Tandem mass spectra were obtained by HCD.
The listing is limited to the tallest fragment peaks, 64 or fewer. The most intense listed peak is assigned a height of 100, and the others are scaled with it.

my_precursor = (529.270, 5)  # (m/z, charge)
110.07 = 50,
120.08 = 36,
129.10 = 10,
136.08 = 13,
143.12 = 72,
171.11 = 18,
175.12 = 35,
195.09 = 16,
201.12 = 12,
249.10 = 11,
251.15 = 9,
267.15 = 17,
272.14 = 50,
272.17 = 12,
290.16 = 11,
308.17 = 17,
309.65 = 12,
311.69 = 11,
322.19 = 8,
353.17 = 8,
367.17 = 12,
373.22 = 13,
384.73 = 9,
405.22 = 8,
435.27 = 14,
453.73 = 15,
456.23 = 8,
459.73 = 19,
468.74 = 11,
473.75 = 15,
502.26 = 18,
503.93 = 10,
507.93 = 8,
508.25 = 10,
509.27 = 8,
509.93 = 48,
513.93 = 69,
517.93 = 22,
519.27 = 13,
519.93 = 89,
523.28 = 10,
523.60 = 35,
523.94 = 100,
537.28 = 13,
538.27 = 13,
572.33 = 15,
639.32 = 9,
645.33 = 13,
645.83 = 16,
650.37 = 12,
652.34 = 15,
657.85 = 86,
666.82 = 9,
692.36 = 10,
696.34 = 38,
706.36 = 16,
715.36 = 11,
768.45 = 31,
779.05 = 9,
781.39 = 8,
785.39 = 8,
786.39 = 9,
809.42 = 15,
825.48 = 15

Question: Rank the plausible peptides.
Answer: HGIPYTRPTETSNLEHLGHETPR (prob. 0.99)

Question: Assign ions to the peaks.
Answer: 110.07 -> imm(H) | 136.08 -> imm(Y) | 175.12 -> y1 | 195.09 -> b2 | 272.17 -> y2 | 290.16 -> b3-H2O | 308.17 -> b3 | 373.22 -> y3 | 405.22 -> b4 | 473.75 -> y8^2 | 502.26 -> y4 | 523.28 -> b14^3 | 538.27 -> y9^2 | 639.32 -> y5 | 692.36 -> y18^3 | 696.34 -> y6 | 779.05 -> y20^3 | 809.42 -> y7